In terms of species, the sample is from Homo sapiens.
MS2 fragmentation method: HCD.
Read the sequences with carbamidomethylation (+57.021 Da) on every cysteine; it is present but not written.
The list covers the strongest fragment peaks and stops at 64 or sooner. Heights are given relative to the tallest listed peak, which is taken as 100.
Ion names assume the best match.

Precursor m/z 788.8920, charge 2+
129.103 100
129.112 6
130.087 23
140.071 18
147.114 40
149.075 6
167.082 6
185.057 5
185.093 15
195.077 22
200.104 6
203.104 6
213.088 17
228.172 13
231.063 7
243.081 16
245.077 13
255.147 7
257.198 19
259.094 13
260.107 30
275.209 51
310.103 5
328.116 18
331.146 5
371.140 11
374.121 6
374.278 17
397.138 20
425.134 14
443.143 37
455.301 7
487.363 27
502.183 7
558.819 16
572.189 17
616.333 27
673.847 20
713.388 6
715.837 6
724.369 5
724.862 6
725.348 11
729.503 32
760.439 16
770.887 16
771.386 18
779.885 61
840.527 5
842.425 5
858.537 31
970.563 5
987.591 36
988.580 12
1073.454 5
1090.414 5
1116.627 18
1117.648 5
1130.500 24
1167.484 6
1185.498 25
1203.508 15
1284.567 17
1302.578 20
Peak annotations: 129.103 -> y1-H2O; 130.087 -> y1-NH3; 147.114 -> y1; 203.104 -> a2; 213.088 -> b2-H2O; 228.172 -> internal-VK; 231.063 -> internal-DD; 245.077 -> internal-DE; 257.198 -> y2-H2O; 259.094 -> internal-EE; 275.209 -> y2; 328.116 -> b3-H2O; 374.121 -> internal-DEE; 374.278 -> y3; 443.143 -> b4-H2O; 455.301 -> internal-NKLV; 487.363 -> y4; 502.183 -> internal-EEEN; 558.819 -> y9^2; 572.189 -> b5-H2O; 616.333 -> y10^2; 673.847 -> y11^2; 715.837 -> b12^2; 724.369 -> y12^2; 729.503 -> y6; 779.885 -> precursor-H2O^2; 840.527 -> y7-H2O; 858.537 -> y7; 970.563 -> y8-NH3; 987.591 -> y8; 1090.414 -> b9; 1116.627 -> y9; 1185.498 -> b10-H2O; 1203.508 -> b10; 1284.567 -> b11-H2O; 1302.578 -> b11
Assignment: ETDDEEENKLVKK
Estimated confidence: 0.99
Formula: C65H109N17O28
Calculated monoisotopic mass: 1575.7628 Da
Mass error: +4.2 ppm
Intensity explained: 71%
Cleavages seen: 11 of 12
Protein: Septin-7 (SEPTIN7, Q16181)
Organism: Homo sapiens
Precursor neutral mass: 1575.769 Da
Order not fixed by the main ion series: N8-K9